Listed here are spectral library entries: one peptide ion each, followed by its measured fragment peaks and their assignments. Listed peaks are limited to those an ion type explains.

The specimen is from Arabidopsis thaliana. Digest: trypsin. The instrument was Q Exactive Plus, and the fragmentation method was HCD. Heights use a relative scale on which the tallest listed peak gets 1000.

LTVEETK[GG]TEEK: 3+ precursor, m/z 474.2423
102.055 225 immonium E | 129.102 1000 y1-H2O | 130.086 461 y1-NH3 | 147.113 800 y1 | 187.144 626 a2 | 197.128 328 b2-H2O | 215.139 492 b2 | 258.145 237 y2-H2O
276.155 230 y2 | 425.220 141 y6^2 | 506.245 424 y4 | 545.256 265 y8-H2O^2 | 554.264 139 y8^2 | 603.797 138 y9^2 | 654.328 210 y10^2 | 748.376 327 y5
849.425 272 y6 | 978.470 446 y7 | 1107.515 422 y8
How sure: 99%

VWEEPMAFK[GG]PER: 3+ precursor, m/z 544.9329
102.055 129 immonium E | 104.053 225 immonium M | 120.081 680 immonium F | 159.091 320 immonium W | 175.119 317 y1 | 201.106 184 int(PM-CO) | 229.100 182 int(PM) | 231.096 91 int(EE-CO)
241.081 94 int(EE-H2O) | 258.160 381 a2 | 259.092 154 int(EE) | 286.154 305 b2 | 288.134 75 int(WE-CO) | 300.135 152 int(PMA) | 316.130 142 int(WE) | 338.134 105 int(EEP-H2O)
356.144 88 int(EEP) | 395.713 96 y5^2 | 401.213 1000 y3 | 415.196 88 b3 | 445.172 74 int(WEE) | 643.353 416 y4 | 689.341 92 int(PMAFK[GG]) | 790.417 509 y5
861.458 595 y6 | 992.492 123 y7 | 1089.551 353 y8
How sure: 99%

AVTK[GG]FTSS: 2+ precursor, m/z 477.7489
106.050 185 y1 | 120.081 43 immonium F | 143.118 1000 a2 | 161.092 14 int(TS-CO) | 171.113 341 b2 | 175.071 67 y2-H2O | 189.087 38 int(TS) | 193.082 206 y2
201.123 18 int(VT) | 221.129 19 int(FT-CO) | 231.113 13 int(FT-H2O) | 249.123 41 int(FT) | 272.160 34 b3 | 294.130 23 y3 | 326.182 17 int(TK[GG]-H2O) | 344.193 190 int(TK[GG])
372.704 11 b6-H2O^2 | 390.213 54 int(K[GG]F) | 423.188 21 y4-H2O | 441.198 37 y4 | 473.249 29 int(TK[GG]F-H2O) | 491.261 245 int(TK[GG]F) | 514.297 12 b4 | 578.294 34 int(K[GG]FTS)
592.310 116 int(TK[GG]FT) | 683.337 41 y5 | 744.399 39 b6-H2O | 762.413 20 b6 | 766.370 39 y6-H2O | 784.382 222 y6 | 831.436 28 b7-H2O
How sure: 99%